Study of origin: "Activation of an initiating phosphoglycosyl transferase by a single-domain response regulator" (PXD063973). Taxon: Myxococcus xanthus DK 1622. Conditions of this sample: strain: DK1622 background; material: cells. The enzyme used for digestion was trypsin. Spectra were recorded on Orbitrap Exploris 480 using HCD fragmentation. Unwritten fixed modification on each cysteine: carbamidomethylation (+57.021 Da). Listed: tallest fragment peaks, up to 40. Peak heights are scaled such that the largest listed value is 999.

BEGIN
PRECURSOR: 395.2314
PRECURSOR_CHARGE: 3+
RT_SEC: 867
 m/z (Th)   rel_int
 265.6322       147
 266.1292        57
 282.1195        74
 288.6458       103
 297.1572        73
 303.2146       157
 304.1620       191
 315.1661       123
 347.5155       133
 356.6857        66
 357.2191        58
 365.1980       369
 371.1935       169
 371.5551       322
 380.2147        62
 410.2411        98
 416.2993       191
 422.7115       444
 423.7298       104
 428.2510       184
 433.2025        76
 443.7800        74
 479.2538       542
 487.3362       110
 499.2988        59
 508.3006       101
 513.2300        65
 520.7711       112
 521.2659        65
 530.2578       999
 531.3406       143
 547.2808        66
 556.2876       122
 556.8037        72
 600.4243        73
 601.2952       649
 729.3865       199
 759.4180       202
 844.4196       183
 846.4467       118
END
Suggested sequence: APEASQLALKR
How sure: strong
Monoisotopic mass: 1182.6721 Da
Error: +0.3 ppm
Share of listed intensity explained: 15%
Bond coverage: 7 of 10
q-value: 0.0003
From protein: Non-ribosomal peptide synthetase/polyketide synthase (MXAN_3779, Q1D5W2)
Observed mass: 1182.672 Da
Specificity: one end was not made by the enzyme
Matched peaks:
ion	m/z
y10+++	371.5551
y3	416.2993
y2	303.2146
y4	487.3362
y9++	508.3006
y8++	443.7800
y5	600.4243
y9-H2O++	499.2988